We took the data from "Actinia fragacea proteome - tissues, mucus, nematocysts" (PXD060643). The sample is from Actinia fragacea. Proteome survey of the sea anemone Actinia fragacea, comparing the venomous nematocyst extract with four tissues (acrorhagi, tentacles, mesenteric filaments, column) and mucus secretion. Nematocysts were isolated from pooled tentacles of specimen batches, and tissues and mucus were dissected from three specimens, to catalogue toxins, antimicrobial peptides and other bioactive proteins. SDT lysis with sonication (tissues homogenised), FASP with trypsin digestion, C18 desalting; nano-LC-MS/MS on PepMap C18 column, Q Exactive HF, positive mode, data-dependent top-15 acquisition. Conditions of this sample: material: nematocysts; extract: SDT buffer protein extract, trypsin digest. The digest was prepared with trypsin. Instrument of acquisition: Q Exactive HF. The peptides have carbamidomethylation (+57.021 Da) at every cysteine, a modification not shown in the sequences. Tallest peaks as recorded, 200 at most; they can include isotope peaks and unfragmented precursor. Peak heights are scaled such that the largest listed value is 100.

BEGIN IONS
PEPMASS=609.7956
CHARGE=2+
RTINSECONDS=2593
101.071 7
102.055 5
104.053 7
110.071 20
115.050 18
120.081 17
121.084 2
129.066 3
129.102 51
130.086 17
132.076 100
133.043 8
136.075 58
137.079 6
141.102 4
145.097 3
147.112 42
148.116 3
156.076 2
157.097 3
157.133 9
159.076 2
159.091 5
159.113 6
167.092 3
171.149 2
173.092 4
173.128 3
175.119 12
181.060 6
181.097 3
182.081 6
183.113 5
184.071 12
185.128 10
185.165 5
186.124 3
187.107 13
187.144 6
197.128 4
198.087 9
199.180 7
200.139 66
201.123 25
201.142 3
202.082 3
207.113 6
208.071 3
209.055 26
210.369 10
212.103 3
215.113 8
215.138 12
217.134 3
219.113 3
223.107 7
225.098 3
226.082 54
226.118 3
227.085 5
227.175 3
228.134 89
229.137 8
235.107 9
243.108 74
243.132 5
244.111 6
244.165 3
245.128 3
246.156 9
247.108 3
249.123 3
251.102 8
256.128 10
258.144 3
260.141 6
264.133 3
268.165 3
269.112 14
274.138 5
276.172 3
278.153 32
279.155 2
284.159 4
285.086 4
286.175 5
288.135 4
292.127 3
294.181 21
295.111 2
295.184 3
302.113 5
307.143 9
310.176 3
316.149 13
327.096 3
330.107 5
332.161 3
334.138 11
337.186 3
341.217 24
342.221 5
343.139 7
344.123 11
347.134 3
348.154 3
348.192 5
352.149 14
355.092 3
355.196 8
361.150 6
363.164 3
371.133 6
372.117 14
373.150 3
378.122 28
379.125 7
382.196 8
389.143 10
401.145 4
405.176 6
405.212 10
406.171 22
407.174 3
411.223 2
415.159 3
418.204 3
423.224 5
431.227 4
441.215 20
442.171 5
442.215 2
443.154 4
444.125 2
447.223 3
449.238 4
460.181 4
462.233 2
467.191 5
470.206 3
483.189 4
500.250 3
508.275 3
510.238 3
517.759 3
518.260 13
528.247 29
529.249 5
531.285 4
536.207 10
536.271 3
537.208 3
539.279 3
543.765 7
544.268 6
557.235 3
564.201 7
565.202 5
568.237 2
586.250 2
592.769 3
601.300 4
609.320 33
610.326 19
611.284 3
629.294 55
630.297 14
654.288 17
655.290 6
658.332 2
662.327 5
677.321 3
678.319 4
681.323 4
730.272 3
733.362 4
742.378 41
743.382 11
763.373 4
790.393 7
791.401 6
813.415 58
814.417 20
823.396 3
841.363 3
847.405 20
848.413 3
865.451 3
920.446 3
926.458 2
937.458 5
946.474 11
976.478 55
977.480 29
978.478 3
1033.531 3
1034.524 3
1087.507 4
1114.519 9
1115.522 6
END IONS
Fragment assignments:
101.071,imm. Q
104.053,imm. M
129.102,y(1)-H2O
130.086,y(1)-NH3
136.075,imm. Y
137.079,imm. Y 13C
147.112,y(1)
148.116,y(1) 13C
215.113,a(2)
225.098,b(2)-H2O
226.082,b(2)-NH3
227.085,b(2)-NH3 13C
243.108,b(2)
244.111,b(2) 13C
260.141,y(2)-H2O
268.165,int. AIT-H2O
278.153,y(2)
279.155,y(2) 13C
286.175,int. AIT
334.138,int. TSY-H2O
348.192,int. YAI
352.149,int. TSY
363.164,int. QYA
389.143,b(3)-NH3
406.171,b(3)
407.174,b(3) 13C
441.215,y(3)
442.215,y(3) 13C
449.238,int. YAIT
460.181,b(4)-NH3
483.189,int. TSYM
510.238,y(4)-H2O
528.247,y(4)
529.249,y(4) 13C
543.765,y(9)-H2O^2
544.268,y(9)-H2O^2 13C
629.294,y(5)
630.297,y(5) 13C
742.378,y(6)
743.382,y(6) 13C
813.415,y(7)
814.417,y(7) 13C
976.478,y(8)
977.480,y(8) 13C
978.478,y(8) 13C2
1087.507,y(9)-NH3
Best hit: NQYAITSYMK
Confidence: 0.99
Modified residues: none; Chemical formula: C54H83N13O17S; Precursor mass error: +1.3 ppm; Share of listed intensity explained: 40%; Bond coverage: 8 of 9